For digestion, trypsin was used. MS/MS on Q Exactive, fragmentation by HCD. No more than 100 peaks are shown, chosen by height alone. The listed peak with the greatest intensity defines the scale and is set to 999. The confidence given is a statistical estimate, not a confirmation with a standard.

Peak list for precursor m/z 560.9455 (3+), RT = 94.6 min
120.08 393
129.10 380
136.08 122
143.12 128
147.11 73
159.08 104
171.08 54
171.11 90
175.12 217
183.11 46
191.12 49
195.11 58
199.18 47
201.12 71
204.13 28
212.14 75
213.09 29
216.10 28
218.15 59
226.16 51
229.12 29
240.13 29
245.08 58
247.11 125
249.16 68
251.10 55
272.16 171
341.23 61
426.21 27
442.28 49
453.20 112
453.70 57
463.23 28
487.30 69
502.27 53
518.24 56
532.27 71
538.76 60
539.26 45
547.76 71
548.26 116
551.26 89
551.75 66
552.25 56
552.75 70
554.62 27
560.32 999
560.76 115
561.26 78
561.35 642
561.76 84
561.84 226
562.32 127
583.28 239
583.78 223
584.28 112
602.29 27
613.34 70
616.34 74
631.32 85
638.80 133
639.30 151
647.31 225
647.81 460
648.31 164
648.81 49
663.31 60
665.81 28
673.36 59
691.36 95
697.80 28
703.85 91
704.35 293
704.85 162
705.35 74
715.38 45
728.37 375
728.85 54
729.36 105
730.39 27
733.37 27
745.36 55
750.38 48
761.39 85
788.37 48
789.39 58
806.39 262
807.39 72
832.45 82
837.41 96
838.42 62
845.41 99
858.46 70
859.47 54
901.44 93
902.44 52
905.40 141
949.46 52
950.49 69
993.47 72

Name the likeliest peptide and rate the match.
RIATGNDFDESTGGLK, 99%

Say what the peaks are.
* 120.08 = imm F
* 129.10 = y(1)-H2O
* 147.11 = y(1)
* 216.10 = TGG internal
* 341.23 = b(3)
* 442.28 = b(4)
* 551.26 = b(10)-H2O++
* 551.75 = b(10)-NH3++
* 552.25 = b(10)-NH3++ M+1
* 552.75 = b(10)-NH3++ M+2
* 613.34 = b(6)
* 673.36 = y(7)-H2O
* 691.36 = y(7)
* 697.80 = y(14)-NH3++
* 728.37 = b(7)
* 729.36 = b(7) M+1
* 788.37 = y(8)-H2O
* 806.39 = y(8)
* 807.39 = y(8) M+1

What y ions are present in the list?
y1, y7 and y8.

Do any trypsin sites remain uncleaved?
It contains 1, located after R1.

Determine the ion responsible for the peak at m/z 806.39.
The peak at m/z 806.39 is y(8): the last 8 residues (DESTGGLK), charge 1+.